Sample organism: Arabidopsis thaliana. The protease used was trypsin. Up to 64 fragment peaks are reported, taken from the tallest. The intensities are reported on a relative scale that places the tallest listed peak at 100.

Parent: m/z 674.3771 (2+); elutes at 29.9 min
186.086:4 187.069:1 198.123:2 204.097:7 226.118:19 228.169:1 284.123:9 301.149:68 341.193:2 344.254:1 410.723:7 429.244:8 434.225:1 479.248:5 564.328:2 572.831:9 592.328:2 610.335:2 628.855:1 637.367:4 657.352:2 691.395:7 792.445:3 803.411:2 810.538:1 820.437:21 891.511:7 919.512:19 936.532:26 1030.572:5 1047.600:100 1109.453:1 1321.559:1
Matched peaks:
* 204.097 = y2 +QG
* 301.149 = y3 +P
* 429.244 = y4 +K
* 657.352 = y6 +EV
* 479.248 = b4
* 592.328 = b5 +I
* 691.395 = b6 +V
* 820.437 = b7 +E
* 410.723 = b7++
* 919.512 = b8 +V
* 1047.600 = b9 +K
* 572.831 = b10++ +P
* 186.086 = y2-H2O
* 187.069 = y2-NH3
* 284.123 = y3-NH3
* 803.411 = b7-NH3
* 1030.572 = b9-NH3
* 792.445 = a7
* 891.511 = a8
* 198.123 = internal PQ-CO
* 226.118 = internal PQ
* 228.169 = internal VK
Putative peptide: RGQHIVEVKPQG (99%)
Modifications: none
Monoisotopic mass: 1346.7419 Da
Error: -1.7 ppm
Cleavages seen: 7 of 11
Measured neutral mass: 1346.740 Da
Termini: one end was not made by the enzyme